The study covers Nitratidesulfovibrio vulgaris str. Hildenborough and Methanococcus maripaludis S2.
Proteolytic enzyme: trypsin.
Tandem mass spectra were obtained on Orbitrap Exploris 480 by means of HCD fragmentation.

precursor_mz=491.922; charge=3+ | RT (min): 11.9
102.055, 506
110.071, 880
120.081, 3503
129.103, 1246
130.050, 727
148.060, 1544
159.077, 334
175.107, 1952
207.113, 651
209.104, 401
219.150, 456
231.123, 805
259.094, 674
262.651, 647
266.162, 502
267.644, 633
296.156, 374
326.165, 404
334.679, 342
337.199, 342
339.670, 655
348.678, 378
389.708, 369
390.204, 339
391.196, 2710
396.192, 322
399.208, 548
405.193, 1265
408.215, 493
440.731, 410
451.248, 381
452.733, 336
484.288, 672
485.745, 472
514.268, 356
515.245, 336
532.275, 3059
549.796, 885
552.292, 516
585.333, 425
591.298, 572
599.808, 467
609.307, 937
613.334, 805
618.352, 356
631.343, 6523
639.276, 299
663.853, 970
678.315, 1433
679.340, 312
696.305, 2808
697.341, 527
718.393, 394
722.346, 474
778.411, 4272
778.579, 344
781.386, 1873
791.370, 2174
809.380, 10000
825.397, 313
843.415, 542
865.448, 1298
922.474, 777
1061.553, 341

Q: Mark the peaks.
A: 148.060 [y1 +E]; 532.275 [y4 +RVE]; 631.343 [y5 +V]; 778.411 [y6 +F]; 389.708 [y6^2]; 865.448 [y7 +S]; 922.474 [y8 +G]; 266.162 [b2 +KH]; 337.199 [b3 +A]; 451.248 [b5 +GG]; 552.292 [b6 +T]; 609.307 [b7 +G]; 348.678 [b8^2 +S]; 843.415 [b9 +F]; 549.796 [b11^2 +VR]; 663.853 [b13^2 +VE]; 130.050 [y1-H2O]; 259.094 [y2-H2O]; 514.268 [y4-H2O]; 515.245 [y4-NH3]; 613.334 [y5-H2O]; 452.733 [y8-H2O^2]; 267.644 [b6-H2O^2]; 591.298 [b7-H2O]; 296.156 [b7-H2O^2]; 339.670 [b8-H2O^2]; 825.397 [b9-H2O]; 159.077 [internal GT]; 209.104 [internal HA]; 391.196 [internal GSFV]; 484.288 [internal VRVE]; 102.055 [immonium E]; 110.071 [immonium H]; 120.081 [immonium F]

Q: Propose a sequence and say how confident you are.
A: KHAGGTGSFVRVEE
Certainty: 99%

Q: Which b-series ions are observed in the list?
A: b2, b3, b5, b6, b7, b8, b9, b11 and b13.